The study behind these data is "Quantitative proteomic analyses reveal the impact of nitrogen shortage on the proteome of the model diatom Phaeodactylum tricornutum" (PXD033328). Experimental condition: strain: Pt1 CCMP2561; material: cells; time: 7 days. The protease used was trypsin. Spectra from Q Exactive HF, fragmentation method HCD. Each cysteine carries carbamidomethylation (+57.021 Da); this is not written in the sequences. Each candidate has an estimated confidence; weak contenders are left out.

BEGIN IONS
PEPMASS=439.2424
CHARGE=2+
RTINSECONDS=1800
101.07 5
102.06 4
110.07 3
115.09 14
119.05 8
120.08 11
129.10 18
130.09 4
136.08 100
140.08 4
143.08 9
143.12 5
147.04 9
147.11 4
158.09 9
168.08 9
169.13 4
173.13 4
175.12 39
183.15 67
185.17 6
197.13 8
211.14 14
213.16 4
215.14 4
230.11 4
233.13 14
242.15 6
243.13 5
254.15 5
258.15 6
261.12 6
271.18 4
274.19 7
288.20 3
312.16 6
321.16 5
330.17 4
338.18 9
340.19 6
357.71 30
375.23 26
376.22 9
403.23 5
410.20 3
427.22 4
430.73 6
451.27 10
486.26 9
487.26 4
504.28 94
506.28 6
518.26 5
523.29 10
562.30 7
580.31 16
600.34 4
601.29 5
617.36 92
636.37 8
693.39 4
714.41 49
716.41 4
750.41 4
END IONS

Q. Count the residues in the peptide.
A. 7 residues.

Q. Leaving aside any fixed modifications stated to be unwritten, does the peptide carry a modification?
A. No modification to report.

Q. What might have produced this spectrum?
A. YPIESIR
ID confidence: confident
Lower-ranked matches: none found

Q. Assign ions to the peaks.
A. 102.06 [immonium E] | 136.08 [immonium Y] | 158.09 [y1-NH3] | 175.12 [y1] | 183.15 [int PI-CO] | 211.14 [int PI] | 215.14 [int IE-CO] | 233.13 [a2] | 243.13 [int IE] | 261.12 [b2] | 271.18 [y2-NH3] | 288.20 [y2] | 312.16 [int IES-H2O] | 330.17 [int IES] | 340.19 [int PIE] | 357.71 [y6^2] | 375.23 [y3] | 427.22 [int PIES] | 486.26 [y4-H2O] | 504.28 [y4] | 600.34 [y5-NH3] | 617.36 [y5] | 714.41 [y6]

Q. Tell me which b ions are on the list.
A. b2.